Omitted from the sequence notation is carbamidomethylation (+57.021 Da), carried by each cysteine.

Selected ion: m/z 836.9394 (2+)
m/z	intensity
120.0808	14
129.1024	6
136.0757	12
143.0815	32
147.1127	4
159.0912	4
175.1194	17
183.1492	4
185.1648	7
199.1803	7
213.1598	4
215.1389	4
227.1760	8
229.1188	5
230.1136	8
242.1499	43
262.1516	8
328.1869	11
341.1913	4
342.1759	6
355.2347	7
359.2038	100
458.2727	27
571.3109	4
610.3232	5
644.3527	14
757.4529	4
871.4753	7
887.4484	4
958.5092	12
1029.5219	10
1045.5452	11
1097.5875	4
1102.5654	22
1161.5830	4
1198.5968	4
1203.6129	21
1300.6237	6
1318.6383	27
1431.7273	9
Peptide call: (carb)-VVLDTGSSNLWVPSR
How sure: 0.85
Other candidates: none
Mods: carbamylation on the N-terminus
Error: +3.7 ppm
Matched intensity: 83%
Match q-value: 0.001
Neutral mass: 1671.864 Da
Ions assigned: 143.0815 [b1], 159.0912 [imm(W)], 175.1194 [y1], 185.1648 [internal-VL-CO], 213.1598 [internal-VL], 229.1188 [internal-LD], 242.1499 [b2], 262.1516 [y2], 328.1869 [internal-VLD], 341.1913 [y3-H2O], 342.1759 [y3-NH3], 355.2347 [b3], 359.2038 [y3], 458.2727 [y4], 571.3109 [b5], 610.3232 [b6-H2O], 644.3527 [y5], 871.4753 [y7], 958.5092 [y8], 1029.5219 [b10], 1045.5452 [y9], 1102.5654 [y10], 1203.6129 [y11], 1300.6237 [y12-H2O], 1318.6383 [y12], 1431.7273 [y13]

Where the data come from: The sample is from Sporothrix sp. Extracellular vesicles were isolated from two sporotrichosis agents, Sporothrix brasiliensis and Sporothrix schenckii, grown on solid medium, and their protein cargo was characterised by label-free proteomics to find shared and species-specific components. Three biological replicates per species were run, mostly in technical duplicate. Protease: trypsin. Spectra were acquired by HCD fragmentation; the instrument was Orbitrap Exploris 480.